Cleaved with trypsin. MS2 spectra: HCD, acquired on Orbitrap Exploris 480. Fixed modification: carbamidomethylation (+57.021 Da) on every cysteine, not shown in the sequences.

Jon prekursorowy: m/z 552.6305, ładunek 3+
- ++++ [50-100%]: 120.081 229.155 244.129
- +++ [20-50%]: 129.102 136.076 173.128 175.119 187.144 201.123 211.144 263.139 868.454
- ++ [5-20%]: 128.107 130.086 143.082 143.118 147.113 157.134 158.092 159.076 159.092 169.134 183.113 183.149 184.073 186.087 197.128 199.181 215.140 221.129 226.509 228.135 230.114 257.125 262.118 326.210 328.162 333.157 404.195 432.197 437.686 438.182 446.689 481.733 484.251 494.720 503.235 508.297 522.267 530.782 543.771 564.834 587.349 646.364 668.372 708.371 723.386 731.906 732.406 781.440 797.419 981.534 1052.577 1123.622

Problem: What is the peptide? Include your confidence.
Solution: VTFNAAAIAEALHEAK (99%)

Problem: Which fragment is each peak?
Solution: 120.081 immonium F, 129.102 y1-H2O, 130.086 y1-NH3, 147.113 y1, 173.128 a2, 183.113 b2-H2O, 201.123 b2, 257.125 int. NAA, 328.162 int. NAAA, 333.157 int. FNA, 404.195 int. FNAA, 484.251 y4, 668.372 y6, 797.419 y7, 868.454 y8, 981.534 y9, 1052.577 y10, 1123.622 y11

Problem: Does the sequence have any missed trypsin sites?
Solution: None present.

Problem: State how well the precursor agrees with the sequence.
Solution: m/z calculated: 552.6299. Resulting error: +1.1 ppm.

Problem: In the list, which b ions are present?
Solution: b2.